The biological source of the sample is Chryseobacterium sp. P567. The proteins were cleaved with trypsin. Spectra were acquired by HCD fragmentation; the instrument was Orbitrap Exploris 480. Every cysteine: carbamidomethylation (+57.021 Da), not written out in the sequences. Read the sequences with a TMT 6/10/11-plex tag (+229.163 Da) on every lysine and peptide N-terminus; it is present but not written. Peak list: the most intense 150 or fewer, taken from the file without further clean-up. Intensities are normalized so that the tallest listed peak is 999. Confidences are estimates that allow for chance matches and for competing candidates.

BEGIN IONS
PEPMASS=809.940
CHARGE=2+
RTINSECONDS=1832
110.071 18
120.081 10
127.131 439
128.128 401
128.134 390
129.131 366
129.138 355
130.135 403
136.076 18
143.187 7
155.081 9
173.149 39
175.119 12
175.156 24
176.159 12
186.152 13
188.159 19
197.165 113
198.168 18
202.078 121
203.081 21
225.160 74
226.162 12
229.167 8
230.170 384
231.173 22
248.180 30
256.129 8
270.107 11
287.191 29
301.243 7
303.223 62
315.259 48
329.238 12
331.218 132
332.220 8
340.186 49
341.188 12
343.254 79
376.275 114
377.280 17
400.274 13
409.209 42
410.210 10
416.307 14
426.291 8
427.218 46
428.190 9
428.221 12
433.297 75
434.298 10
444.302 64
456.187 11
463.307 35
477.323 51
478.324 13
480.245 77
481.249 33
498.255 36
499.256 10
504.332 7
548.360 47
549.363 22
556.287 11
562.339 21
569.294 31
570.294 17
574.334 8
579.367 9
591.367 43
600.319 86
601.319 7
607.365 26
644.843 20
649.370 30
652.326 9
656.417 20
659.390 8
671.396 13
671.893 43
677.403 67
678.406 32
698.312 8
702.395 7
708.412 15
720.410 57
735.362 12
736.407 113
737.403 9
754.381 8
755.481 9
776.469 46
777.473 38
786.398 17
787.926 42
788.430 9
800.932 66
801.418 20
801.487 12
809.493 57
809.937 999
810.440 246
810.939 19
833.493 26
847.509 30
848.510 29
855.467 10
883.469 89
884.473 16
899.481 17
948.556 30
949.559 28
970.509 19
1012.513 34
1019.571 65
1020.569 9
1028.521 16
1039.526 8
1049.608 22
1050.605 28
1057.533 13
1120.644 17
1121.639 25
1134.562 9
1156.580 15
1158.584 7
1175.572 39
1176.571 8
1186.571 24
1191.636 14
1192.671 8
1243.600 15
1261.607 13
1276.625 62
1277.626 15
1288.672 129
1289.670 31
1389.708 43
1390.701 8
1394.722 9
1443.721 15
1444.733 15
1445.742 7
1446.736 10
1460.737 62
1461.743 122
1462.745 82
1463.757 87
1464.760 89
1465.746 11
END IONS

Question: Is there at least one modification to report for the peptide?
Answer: No.

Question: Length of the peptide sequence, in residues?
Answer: Peptide length = 10 residues.

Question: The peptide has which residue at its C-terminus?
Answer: Lysine (K).

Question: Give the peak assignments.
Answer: precursor(2+) (809.937), reporter (127.131), reporter (130.135), reporter (128.128), reporter (128.134), whole tag (230.170), reporter (129.131), reporter (129.138), precursor(2+)+i (810.440), y1 (376.275), b4 (736.407), b5 (883.469), b1 (343.254), y2 (433.297), precursor-H2O(2+) (800.932), b2 (444.302), y9 (1276.625), a1 (315.259), y8 (1175.572), y7 (1012.513), y4 (649.370), b3 (607.365), b8 (1186.571), whole tag+i (231.173), y3 (562.339), precursor(2+)+2i (810.939), b6 (970.509), Y immonium (136.076), y1+i (377.280), b5+i (884.473), a4 (708.412), b9 (1243.600), y9+i (1277.626), a2 (416.307), b7 (1057.533), F immonium (120.081), y2+i (434.298), a3 (579.367), b2-H2O (426.291), y8+i (1176.571), b7-H2O (1039.526), a8 (1158.584)

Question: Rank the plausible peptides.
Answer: LTYEFSSEGK
Conf.: secure

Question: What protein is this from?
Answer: Uncharacterized protein (EU348_11165, A0A411DN47, Chryseobacterium indologenes), residues 99 to 108 (shared; other genes: 1).

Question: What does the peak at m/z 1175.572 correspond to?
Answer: At m/z 1175.572: y8, corresponding to the last 8 residues (YEFSSEGK), charge 1+.

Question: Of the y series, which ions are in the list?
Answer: y1, y2, y3, y4, y7, y8 and y9.

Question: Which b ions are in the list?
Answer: b1, b2, b3, b4, b5, b6, b7, b8 and b9.